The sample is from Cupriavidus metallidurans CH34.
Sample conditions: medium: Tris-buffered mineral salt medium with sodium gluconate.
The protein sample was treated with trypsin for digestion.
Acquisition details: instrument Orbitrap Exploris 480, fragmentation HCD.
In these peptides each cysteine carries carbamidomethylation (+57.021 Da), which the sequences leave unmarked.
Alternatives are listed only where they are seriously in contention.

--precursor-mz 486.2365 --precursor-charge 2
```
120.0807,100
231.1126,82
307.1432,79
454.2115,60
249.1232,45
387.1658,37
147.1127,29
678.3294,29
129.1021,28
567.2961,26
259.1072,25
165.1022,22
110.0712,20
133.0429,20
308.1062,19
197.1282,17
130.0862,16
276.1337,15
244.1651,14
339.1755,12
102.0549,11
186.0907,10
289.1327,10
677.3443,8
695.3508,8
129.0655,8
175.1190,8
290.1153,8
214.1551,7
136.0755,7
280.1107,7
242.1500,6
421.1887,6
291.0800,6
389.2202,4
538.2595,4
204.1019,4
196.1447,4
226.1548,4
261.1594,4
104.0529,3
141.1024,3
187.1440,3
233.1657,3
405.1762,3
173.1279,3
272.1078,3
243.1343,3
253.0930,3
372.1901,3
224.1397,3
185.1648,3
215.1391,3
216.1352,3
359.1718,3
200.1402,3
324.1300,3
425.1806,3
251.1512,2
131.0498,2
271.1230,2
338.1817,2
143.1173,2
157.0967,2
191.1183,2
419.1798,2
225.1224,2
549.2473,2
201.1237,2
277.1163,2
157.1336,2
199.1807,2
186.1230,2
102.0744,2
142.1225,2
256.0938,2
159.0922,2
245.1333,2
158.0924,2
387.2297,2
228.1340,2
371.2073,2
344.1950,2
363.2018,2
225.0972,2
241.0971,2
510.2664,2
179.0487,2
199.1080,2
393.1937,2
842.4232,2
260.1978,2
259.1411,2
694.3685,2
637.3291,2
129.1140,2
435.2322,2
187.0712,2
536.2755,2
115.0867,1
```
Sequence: EFQIFCK (0.99)
Modified residues: only the fixed ones | Chemical formula: C45H66N10O12S | Bonds covered: 6 of 6 | Protein match: Response regulator, NarL-family (Rmet_0090, Q1LSA0) | Order not shown by the fragments: none
Annotated peaks: y1 147.1127, y2 307.1432, y3 454.2115, y4 567.2961, y5 695.3508, y6 842.4232, b2 277.1163, b3 405.1762, y1-H2O 129.1021, y1-NH3 130.0862, y2-H2O 289.1327, y2-NH3 290.1153, y5-NH3 678.3294, b2-H2O 259.1072, b3-H2O 387.1658, a1 102.0549, a2 249.1232, internal QI-CO 214.1551, internal IF-CO 233.1657, internal QI 242.1500, internal IF 261.1594, internal FQ 276.1337, internal FC-CO 280.1107, internal FC 308.1062, internal FQI 389.2202, internal IFC 421.1887, internal QIFC 549.2473, imm. F 120.0807, imm. C(cam) 133.0429